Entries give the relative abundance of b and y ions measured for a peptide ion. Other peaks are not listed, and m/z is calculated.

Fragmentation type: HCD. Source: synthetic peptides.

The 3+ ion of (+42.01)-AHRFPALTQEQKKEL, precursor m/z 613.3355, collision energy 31
    132.10:800 y1
    204.11:400 b3 2+
    251.11:900 b2
    261.14:400 y2
    277.65:2400 b4 2+
    326.17:1801 b5 2+
    361.69:10000 b6 2+
    387.72:300 y6 2+
    389.24:1801 y3
    407.21:2200 b3
    418.23:4099 b7 2+
    451.75:300 y7 2+
    468.76:1899 b8 2+
    502.27:1400 y8 2+
    517.33:1500 y4
    532.79:1100 b9 2+
    554.28:3799 b4
    558.82:200 y9 2+
    597.31:800 b10 2+
    642.86:400 y11 2+
    645.39:800 y5
    661.34:300 b11 2+
    716.40:400 y12 2+
    722.37:7700 b6
    725.38:900 b12 2+
    774.44:1300 y6
    789.43:1100 b13 2+
    794.45:300 y13 2+
    835.46:4900 b7
    853.95:800 b14 2+
    862.98:1000 y14 2+
    902.49:900 y7
    936.51:1300 b8
    1003.54:2000 y8
    1064.56:500 b9
    1116.63:200 y9
    1193.61:700 b10
    1321.66:400 b11

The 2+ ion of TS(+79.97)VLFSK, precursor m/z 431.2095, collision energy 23
    147.11:2100 y1
    234.14:4199 y2
    269.05:3401 b2
    297.19:300 y5 2+
    368.12:1200 b3
    381.21:7202 y3
    481.21:1200 b4
    494.30:10000 y4
    593.37:6401 y5
    628.27:200 b5
    760.36:2300 y6

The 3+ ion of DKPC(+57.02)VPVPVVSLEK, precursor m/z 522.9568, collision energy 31
    147.11:600 y1
    244.13:500 b2
    251.11:200 b4 2+
    276.16:500 y2
    300.64:300 b5 2+
    341.18:400 b3
    349.17:1200 b6 2+
    386.23:6802 y7 2+
    389.24:500 y3
    398.70:400 b7 2+
    447.23:300 b8 2+
    476.27:1700 y4
    484.29:100 y9 2+
    501.21:1200 b4
    575.34:3999 y5
    600.28:2800 b5
    662.37:100 y12 2+
    674.41:1600 y6
    697.33:500 b6
    771.46:10000 y7
    796.40:2200 b7
    870.53:200 y8
    967.58:1300 y9

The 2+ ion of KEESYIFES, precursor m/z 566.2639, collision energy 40
    106.05:10000 y1
    235.09:1091 y2
    258.14:2910 b2
    382.16:364 y3
    387.19:2910 b3
    474.22:1273 b4
    637.28:6909 b5
    750.37:6362 b6
    897.44:1091 b7

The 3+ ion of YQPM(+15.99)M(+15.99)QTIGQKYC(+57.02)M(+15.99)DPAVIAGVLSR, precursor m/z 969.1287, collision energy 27
    175.12:303 y1
    262.15:303 y2
    292.13:4848 b2
    375.24:909 y3
    491.81:303 y10 2+
    531.32:1516 y5
    602.36:2122 y6
    702.85:303 y13 2+
    715.45:2728 y7
    784.38:606 y14 2+
    814.51:1212 y8
    848.43:1516 y15 2+
    885.55:606 y9
    940.97:3636 y17 2+
    982.60:10000 y10
    997.51:1212 y18 2+
    1025.44:606 b8
    1048.04:1818 y19 2+
    1097.63:909 y11
    1112.07:909 y20 2+
    1185.58:1212 y21 2+
    1188.03:606 b20 2+
    1244.67:2122 y12
    1307.63:5759 y23 2+
    1404.70:1212 y13
    1567.76:303 y14

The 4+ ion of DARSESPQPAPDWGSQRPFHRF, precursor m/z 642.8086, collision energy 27
    166.09:200 y1
    323.64:200 b6 2+
    372.17:1100 b7 2+
    436.20:1801 b8 2+
    484.73:1000 b9 2+
    510.58:1899 y12 3+
    520.24:600 b10 2+
    534.26:100 y13 3+
    559.25:500 b5
    566.29:300 y9 2+
    566.61:1100 y14 3+
    641.65:200 y16 3+
    646.28:4099 b6
    659.33:2100 y10 2+
    703.37:200 y5
    716.85:400 y11 2+
    765.37:8701 y12 2+
    800.89:600 y13 2+
    849.42:10000 y14 2+
    871.39:2500 b8
    1039.48:300 b10

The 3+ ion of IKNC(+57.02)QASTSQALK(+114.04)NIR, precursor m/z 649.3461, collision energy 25
    175.12:2900 y1
    242.19:1899 b2
    288.20:1200 y2
    356.23:700 b3
    379.24:2700 y5 2+
    402.25:4299 y3
    414.76:3201 y6 2+
    452.22:900 b8 2+
    522.30:2200 y8 2+
    559.77:1700 b10 2+
    572.83:1400 y9 2+
    595.29:3201 b11 2+
    644.38:9399 y4
    651.83:1200 b12 2+
    715.36:1801 b6
    757.47:8101 y5
    772.90:1600 b13 2+
    795.90:1600 y13 2+
    828.51:10000 y6
    852.93:6099 y14 2+
    886.46:2100 b15 2+
    903.44:1700 b8
    916.97:1100 y15 2+
    956.56:3701 y7
    990.47:2200 b9
    1043.60:2500 y8
    1189.56:1300 b11
    1231.68:800 y10
    1302.65:900 b12

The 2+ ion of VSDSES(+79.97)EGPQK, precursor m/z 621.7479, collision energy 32
    147.11:2900 y1
    187.11:8901 b2
    275.17:300 y2
    302.13:1500 b3
    372.22:3799 y3
    389.17:900 b4
    429.25:6899 y4
    471.18:900 y8 2+
    518.21:400 b5
    528.70:300 y9 2+
    558.29:2600 y5
    572.21:900 y10 2+
    725.29:3999 y6
    854.33:1100 y7
    941.36:6201 y8
    1056.39:7998 y9
    1143.42:10000 y10

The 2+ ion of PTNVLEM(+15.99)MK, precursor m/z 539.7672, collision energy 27
    147.11:800 y1
    199.11:5298 b2
    278.15:600 y2
    313.15:3101 b3
    412.22:3000 b4
    425.19:1400 y3
    491.24:400 y8 2+
    525.30:800 b5
    554.23:3000 y4
    654.35:500 b6
    667.32:7598 y5
    766.38:3301 y6
    801.38:300 b7
    880.43:10000 y7
    981.47:7002 y8